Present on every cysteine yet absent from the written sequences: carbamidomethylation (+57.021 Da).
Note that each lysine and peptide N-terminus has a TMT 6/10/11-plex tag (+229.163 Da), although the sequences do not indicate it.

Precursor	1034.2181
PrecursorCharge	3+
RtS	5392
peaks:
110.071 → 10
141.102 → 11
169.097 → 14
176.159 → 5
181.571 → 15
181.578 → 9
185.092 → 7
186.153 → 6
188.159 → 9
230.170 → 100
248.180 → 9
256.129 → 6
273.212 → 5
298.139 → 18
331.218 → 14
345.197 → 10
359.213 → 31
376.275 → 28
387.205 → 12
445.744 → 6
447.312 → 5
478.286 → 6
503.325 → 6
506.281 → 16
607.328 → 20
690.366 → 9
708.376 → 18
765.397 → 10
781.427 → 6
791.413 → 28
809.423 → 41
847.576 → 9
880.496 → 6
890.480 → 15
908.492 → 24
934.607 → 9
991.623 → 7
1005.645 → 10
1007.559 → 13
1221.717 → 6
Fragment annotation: 376.275: y1 | 847.576: y4 | 934.607: y5 | 1005.645: y6 | 503.325: y6^2 | 1221.717: y8 | 880.496: y13^2 | 359.213: b1 | 506.281: b2 | 607.328: b3 | 708.376: b4 | 809.423: b5 | 908.492: b6 | 1007.559: b7 | 690.366: b4-18 | 791.413: b5-18 | 890.480: b6-18 | 331.218: a1 | 478.286: a2 | 781.427: a5 | 141.102: int(PA-28) | 169.097: int(PA) | 185.092: int(SP) | 256.129: int(SPA) | 298.139: int(PAE) | 230.170: tag ion
Proposed sequence: EFTTTVVSCSPAELQTDASGGKK (firm, 99%)
Mods: only the fixed ones; Theoretical neutral mass: 3099.6367 Da; Mass error: -1.4 ppm; Intensity explained: 80%; Cleavages seen: 13 of 22; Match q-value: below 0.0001; Protein: Alanyl-tRNA editing protein Aarsd1 (Aarsd1, Q3THG9); Organism: Mus musculus; Measured neutral mass: 3099.632 Da; Order taken from the database: S8-S10, P11-Q15, T16-D17, G20-K22

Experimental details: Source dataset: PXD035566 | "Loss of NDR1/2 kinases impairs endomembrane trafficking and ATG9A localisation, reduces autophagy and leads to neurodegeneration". Taxonomy: Mus musculus. Experimental condition: strain: C57BL/6J background; material: hippocampus; time: postnatal day 20; extract: total proteome (phospho-enrichment flow-through), high-pH reversed-phase fraction; tmt mix: 5 control and 5 Ndr1/2 double knockout hippocampi; fraction: high-pH fraction 4. The proteins were cleaved with trypsin. The measurements used Orbitrap Eclipse as the mass spectrometer and HCD for fragmentation.